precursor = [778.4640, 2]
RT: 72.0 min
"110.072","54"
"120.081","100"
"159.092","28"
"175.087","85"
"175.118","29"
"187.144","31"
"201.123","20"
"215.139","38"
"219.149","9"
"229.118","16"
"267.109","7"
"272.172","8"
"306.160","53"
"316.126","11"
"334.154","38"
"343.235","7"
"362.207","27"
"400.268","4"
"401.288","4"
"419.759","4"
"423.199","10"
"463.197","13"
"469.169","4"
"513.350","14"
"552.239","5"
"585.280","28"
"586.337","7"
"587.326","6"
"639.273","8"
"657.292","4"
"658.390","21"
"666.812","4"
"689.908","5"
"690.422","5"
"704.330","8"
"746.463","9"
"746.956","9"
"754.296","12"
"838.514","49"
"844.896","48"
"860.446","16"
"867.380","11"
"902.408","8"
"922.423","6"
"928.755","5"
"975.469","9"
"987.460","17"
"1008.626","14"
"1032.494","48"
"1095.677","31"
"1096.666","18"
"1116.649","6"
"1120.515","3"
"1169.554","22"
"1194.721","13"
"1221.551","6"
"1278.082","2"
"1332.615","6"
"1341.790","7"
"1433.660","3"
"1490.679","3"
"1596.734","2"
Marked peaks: 120.081 -> immonium F; 175.118 -> y1; 187.144 -> a2; 215.139 -> b2; 272.172 -> y2; 362.207 -> b3; 400.268 -> y3; 419.759 -> y7 2+; 513.350 -> y4; 838.514 -> y7; 1008.626 -> y9; 1194.721 -> y11; 1341.790 -> y12
Suggested sequence: TLFVSGLPLDIKPR (99%)
Matched intensity: 31%; Bond coverage: 8 of 13; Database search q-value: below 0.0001; Observed mass: 1554.913 Da; Residues whose order the peaks leave open: T1-L2, V4-S5, G6-L7, P8-D10

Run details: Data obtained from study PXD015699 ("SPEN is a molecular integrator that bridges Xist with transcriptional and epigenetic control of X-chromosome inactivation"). Source species: Mus musculus. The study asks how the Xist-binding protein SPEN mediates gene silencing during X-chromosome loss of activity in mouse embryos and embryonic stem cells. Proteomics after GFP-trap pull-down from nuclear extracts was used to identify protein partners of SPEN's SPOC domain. The peptides come from proteins digested with trypsin. The spectra come from Q Exactive HF-X, and fragmentation was by HCD.